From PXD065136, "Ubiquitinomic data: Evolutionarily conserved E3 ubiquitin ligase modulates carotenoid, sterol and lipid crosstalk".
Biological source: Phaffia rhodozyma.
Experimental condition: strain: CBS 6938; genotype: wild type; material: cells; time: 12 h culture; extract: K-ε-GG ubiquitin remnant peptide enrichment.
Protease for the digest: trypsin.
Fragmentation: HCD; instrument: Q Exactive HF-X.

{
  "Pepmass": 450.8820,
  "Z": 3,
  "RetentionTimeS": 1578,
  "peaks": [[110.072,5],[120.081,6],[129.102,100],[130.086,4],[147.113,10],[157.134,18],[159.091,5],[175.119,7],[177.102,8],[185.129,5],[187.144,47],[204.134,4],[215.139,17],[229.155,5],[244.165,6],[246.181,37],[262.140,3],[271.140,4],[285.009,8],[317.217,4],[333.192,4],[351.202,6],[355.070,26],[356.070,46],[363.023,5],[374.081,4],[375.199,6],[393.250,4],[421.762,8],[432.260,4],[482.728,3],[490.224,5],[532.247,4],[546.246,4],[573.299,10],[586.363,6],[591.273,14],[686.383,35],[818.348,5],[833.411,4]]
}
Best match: ALDSMK[GG]TDAER, probability 90%
Calculated monoisotopic mass: 1349.6245 Da
Share of listed intensity explained: 12%
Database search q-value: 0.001
Source protein: Acyl-CoA N acyltransferase GNAT family (NAT10, A0A0F7SLD9)
Location: 129-139
Taxon: Phaffia rhodozyma
Explained peaks: 175.119 y1 +R | 375.199 y3 +AE | 490.224 y4 +D | 591.273 y5 +T | 833.411 y6 +K[GG] | 482.728 y7++ +M | 185.129 b2 +AL | 157.134 a2